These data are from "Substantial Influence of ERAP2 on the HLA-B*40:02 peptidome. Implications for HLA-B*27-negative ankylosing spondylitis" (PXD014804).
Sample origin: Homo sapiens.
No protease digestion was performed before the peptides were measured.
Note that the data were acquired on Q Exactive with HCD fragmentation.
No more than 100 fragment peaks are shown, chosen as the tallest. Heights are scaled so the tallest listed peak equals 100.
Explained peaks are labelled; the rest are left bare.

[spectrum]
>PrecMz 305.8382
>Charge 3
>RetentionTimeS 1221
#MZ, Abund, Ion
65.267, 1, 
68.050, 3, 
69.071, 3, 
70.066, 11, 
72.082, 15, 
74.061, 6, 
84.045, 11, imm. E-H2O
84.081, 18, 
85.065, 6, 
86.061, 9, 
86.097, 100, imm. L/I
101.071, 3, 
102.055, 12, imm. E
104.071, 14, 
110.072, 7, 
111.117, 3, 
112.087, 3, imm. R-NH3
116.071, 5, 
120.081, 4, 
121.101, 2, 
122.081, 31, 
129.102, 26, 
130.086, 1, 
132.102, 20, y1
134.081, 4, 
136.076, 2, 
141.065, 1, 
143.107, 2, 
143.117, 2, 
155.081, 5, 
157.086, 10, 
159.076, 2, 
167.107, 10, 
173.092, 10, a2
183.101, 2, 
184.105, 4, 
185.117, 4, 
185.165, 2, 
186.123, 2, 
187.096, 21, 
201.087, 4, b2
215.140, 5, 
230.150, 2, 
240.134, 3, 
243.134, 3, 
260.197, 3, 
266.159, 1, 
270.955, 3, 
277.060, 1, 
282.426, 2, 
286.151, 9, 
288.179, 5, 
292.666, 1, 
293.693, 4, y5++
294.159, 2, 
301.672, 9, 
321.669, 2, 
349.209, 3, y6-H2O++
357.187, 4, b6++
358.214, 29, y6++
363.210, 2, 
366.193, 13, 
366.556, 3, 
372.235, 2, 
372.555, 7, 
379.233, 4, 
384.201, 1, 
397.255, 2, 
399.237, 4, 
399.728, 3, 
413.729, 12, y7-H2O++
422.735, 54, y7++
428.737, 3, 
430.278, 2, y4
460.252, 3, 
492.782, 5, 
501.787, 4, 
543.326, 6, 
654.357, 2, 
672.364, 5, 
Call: AEERARAL
Estimated confidence: favoured, 75%
Runners-up: AEERRALA (outside chance, 10%)
Different peptides fit this precursor.